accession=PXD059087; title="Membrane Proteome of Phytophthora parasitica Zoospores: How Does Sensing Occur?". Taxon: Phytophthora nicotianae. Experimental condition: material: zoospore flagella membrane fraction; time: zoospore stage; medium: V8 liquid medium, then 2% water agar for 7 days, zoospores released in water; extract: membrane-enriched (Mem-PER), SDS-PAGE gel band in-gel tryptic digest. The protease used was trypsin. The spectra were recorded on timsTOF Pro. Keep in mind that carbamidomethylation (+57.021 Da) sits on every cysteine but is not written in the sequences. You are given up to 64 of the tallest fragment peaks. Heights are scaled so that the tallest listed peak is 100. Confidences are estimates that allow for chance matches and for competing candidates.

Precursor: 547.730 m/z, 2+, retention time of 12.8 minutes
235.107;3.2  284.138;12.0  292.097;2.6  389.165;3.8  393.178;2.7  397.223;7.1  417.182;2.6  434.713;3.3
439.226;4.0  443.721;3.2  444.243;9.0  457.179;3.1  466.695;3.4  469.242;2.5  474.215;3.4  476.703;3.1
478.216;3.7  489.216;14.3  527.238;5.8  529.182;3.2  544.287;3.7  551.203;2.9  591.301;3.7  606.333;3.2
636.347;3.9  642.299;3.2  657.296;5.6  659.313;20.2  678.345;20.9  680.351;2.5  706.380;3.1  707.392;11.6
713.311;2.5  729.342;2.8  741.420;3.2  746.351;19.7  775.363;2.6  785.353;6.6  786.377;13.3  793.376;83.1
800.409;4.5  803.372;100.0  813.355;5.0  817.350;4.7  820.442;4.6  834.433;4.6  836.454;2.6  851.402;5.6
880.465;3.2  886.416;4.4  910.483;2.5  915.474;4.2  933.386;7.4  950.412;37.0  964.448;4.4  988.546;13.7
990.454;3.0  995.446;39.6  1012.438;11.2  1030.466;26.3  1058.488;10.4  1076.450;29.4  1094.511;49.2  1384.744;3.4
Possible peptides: {"GSM[Oxidation]GSDFIHQ": "near certain"}
Elemental formula: C45H67N13O17S; Calculated mass: 1093.4499 Da; Matched intensity: 33%; Cleavages seen: 7 of 9; Neutral mass: 1093.445 Da; Stretches of unproven order: G1-S2, H9-Q10
Identified fragments: 284.138 = y2, 292.097 = b3, 393.178 = y7-H2O^2, 397.223 = y3, 466.695 = y8-H2O^2, 544.287 = y4, 642.299 = y5-NH3, 659.313 = y5, 746.351 = y6, 785.353 = y7-H2O, 803.372 = y7, 886.416 = y8-CH4SO, 933.386 = y8-NH3, 950.412 = y8